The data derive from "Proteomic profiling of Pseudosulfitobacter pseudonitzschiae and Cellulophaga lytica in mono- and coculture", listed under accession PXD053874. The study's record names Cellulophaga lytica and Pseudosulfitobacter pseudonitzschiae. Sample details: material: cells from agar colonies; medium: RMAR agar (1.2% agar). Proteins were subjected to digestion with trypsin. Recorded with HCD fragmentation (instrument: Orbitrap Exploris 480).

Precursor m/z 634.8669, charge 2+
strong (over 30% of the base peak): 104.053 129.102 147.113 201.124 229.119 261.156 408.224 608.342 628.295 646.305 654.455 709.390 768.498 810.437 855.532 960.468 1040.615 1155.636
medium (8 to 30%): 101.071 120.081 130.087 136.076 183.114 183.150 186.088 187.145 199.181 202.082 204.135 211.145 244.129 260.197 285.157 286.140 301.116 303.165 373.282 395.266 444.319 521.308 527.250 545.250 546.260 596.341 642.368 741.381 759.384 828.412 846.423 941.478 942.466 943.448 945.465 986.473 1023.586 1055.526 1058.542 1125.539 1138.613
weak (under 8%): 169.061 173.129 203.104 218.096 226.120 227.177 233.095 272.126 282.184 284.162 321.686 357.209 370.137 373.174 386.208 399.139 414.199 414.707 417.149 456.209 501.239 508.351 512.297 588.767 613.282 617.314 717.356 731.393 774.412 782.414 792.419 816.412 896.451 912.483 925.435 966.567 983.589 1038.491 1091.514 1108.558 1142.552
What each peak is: 147.113: y1 | 260.197: y2 | 373.282: y3 | 444.319: y4 | 654.455: y6 | 768.498: y7 | 855.532: y8 | 983.589: y9 | 1040.615: y10 | 1155.636: y11 | 229.119: b2 | 286.140: b3 | 414.199: b4 | 896.451: b9 | 129.102: y1-H2O | 130.087: y1-NH3 | 966.567: y9-NH3 | 1023.586: y10-NH3 | 512.297: y10-NH3^2 | 1138.613: y11-NH3 | 201.124: a2 | 282.184: int(PLA) | 301.116: int(DGQ) | 395.266: int(PLAL) | 508.351: int(PLALL) | 101.071: immonium Q
Best hit: LDGQSNPLALLK (prob. 0.99)
Formula: C56H97N15O18; Precursor mass error: +4.4 ppm; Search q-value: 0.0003; Species: Cellulophaga lytica; Stretches of unproven order: P7-L8